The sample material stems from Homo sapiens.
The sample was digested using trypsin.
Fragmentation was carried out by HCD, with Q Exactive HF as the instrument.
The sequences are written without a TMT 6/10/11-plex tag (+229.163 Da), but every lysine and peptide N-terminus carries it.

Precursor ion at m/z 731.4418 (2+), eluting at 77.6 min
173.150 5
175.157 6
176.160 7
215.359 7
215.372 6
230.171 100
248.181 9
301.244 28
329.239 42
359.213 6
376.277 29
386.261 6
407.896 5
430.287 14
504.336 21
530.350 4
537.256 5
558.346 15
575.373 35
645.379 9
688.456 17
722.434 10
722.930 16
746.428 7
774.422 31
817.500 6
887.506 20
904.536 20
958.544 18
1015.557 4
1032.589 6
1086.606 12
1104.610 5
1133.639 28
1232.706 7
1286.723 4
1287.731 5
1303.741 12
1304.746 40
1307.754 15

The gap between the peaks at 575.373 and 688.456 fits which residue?
The gap amounts to 113.083; the matching residue is leucine or isoleucine (L/I) at residue mass 113.084.

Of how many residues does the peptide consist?
The peptide has 9 residues.

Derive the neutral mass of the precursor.
In daltons, 1460.869, from (m/z − 1.00728) × 2.

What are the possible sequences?
VTQSEIAQK, 0.99

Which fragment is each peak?
230.171 (cleaved tag) | 301.244 (a1) | 329.239 (b1) | 376.277 (y1) | 430.287 (b2) | 504.336 (y2) | 530.350 (a3) | 558.346 (b3) | 575.373 (y3) | 645.379 (b4) | 688.456 (y4) | 722.434 (precursor-H2O(2+)) | 722.930 (precursor-NH3(2+)) | 746.428 (a5) | 774.422 (b5) | 817.500 (y5) | 887.506 (b6) | 904.536 (y6) | 958.544 (b7) | 1015.557 (y7-NH3) | 1032.589 (y7) | 1086.606 (b8) | 1133.639 (y8)

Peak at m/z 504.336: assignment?
The signal at m/z 504.336 is annotated y2: the last 2 residues (QK), charge 1+.

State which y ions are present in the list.
y1, y2, y3, y4, y5, y6, y7 and y8.

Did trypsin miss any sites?
It has none.

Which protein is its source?
Alpha-parvin (PARVA, Q9NVD7), residues 146 to 154.